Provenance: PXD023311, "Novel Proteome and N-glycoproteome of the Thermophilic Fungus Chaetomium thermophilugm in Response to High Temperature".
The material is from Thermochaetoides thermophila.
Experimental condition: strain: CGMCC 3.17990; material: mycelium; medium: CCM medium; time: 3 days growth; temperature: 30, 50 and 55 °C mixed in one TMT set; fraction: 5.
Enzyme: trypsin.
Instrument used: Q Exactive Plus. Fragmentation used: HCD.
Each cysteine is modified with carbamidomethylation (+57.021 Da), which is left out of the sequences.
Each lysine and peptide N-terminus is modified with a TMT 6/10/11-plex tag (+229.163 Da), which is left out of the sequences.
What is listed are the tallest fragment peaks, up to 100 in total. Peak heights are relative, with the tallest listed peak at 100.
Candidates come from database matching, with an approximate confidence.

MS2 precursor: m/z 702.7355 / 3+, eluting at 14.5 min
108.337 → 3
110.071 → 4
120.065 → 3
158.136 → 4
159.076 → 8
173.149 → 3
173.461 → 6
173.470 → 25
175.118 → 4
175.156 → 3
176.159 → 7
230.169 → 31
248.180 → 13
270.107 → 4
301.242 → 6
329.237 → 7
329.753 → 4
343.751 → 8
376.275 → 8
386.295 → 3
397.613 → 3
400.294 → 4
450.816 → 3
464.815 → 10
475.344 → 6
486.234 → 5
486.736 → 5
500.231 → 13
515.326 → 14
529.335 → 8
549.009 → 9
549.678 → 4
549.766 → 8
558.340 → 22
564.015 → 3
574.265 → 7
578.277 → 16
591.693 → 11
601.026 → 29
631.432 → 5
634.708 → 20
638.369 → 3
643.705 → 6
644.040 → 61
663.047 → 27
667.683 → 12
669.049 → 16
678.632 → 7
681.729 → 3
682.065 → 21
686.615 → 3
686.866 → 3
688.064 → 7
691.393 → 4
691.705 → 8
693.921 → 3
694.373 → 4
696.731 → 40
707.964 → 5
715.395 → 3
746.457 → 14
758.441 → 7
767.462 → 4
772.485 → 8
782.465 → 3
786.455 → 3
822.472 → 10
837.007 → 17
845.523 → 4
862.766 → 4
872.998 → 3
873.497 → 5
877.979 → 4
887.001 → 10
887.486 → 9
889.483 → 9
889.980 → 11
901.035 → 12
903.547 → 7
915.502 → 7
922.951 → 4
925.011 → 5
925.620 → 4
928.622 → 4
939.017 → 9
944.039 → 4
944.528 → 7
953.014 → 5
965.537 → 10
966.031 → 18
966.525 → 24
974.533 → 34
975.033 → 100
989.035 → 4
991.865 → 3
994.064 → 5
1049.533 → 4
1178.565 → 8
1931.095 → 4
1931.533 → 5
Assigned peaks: 120.065 [y1], 1049.533 [y7], 1178.565 [y8], 889.483 [y11²⁺], 329.237 [b1], 343.751 [b2²⁺], 400.294 [b3²⁺], 928.622 [b4], 464.815 [b4²⁺], 529.335 [b5²⁺], 707.964 [b6²⁺], 772.485 [b7²⁺], 837.007 [b8²⁺], 901.035 [b9²⁺], 994.064 [b11²⁺], 159.076 [y2-H2O], 301.242 [a1], 696.731 [p-H2O³⁺], 230.169 [whole tag], 889.980 [y11²⁺ iso1]
Candidate peptides: {"VKLEEKEEQEGT": "99%"}
PTMs: only the fixed ones
Monoisotopic mass: 2105.1824 Da
Error: +1.1 ppm
Share of listed intensity explained: 20%
Bonds covered: 10 of 11
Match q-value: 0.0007
Source protein: Uncharacterized protein (CTHT_0001120, G0RYZ5)
Protein's organism: Chaetomium thermophilum
Order not shown by the fragments: E10-G11